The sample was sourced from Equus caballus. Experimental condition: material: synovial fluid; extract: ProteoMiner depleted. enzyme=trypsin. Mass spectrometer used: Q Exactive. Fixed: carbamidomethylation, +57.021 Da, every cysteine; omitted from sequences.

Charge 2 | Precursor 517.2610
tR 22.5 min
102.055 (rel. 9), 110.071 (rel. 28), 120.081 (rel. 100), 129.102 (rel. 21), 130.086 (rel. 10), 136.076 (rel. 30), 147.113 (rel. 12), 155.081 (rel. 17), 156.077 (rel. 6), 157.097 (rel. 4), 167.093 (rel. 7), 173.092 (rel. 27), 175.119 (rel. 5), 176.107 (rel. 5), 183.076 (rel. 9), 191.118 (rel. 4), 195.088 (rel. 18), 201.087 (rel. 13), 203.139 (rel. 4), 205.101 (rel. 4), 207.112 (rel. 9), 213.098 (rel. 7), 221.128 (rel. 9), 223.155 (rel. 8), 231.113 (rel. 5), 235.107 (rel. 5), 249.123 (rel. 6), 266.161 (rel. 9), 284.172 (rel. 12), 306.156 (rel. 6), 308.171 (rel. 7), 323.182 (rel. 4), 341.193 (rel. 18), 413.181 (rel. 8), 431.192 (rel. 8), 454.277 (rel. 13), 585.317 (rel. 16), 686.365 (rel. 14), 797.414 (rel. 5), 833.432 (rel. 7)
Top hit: EAFTMIGHK
Confidence: 0.99
Monoisotopic mass: 1032.5063 Da | Precursor error: +1.2 ppm | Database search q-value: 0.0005 | Source protein: Complement factor H (CFH, F7E3H8) | Location: 729-737 | Neutral mass: 1032.507 Da
Ions assigned: 147.113 [y1] | 284.172 [y2] | 341.193 [y3] | 454.277 [y4] | 585.317 [y5] | 686.365 [y6] | 833.432 [y7] | 201.087 [b2] | 129.102 [y1-H2O] | 130.086 [y1-NH3] | 266.161 [y2-H2O] | 323.182 [y3-H2O] | 183.076 [b2-H2O] | 431.192 [b4-H2O] | 102.055 [a1] | 173.092 [a2] | 167.093 [int GH-CO] | 195.088 [int GH] | 221.128 [int FT-CO] | 231.113 [int FT-H2O] | 249.123 [int FT] | 308.171 [int IGH] | 110.071 [Imm-H] | 120.081 [Imm-F]